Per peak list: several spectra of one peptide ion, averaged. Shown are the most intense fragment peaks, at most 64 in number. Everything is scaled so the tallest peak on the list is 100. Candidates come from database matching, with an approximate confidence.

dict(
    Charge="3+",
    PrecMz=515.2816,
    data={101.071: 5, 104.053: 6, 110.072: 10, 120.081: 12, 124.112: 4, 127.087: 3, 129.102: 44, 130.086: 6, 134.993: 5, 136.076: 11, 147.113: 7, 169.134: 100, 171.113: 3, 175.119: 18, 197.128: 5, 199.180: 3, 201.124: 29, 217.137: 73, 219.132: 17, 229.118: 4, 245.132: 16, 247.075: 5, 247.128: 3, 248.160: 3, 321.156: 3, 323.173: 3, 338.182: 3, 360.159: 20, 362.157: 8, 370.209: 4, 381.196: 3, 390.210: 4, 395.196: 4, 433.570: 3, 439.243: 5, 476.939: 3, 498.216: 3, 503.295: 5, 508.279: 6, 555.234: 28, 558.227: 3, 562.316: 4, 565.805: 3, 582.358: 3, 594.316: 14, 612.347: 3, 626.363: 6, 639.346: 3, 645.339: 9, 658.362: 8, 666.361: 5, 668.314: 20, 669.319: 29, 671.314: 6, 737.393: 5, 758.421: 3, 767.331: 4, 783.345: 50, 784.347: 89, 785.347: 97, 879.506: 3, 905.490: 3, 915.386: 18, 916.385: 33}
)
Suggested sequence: DLKGPQFLHIM(+15.99)TK
ID confidence: 0.90
Intensity explained: 22% | Bond coverage: 11 of 12 | Source protein: 1-deoxy-D-xylulose-5-phosphate synthase (dxs, P77488) | Residues: 271-283
Peak identities: 129.10 y1-H2O, 201.12 a2, 594.32 y10 2+, 120.08 immonium F, 110.07 immonium H, 645.34 y5, 658.36 y11 2+, 147.11 y1, 104.05 immonium M, 508.28 y4, 626.36 y11-CH4SO 2+, 130.09 y1-NH3, 439.24 y11 3+, 101.07 immonium Q, 229.12 b2, 395.20 y3, 562.32 y10-CH4SO 2+, 758.42 y6, 323.17 y5 2+, 476.94 y12 3+, 905.49 y7, 248.16 y2, 565.81 y9 2+, 639.35 b6

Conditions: Sample origin: Escherichia coli. Fragmentation technique: HCD.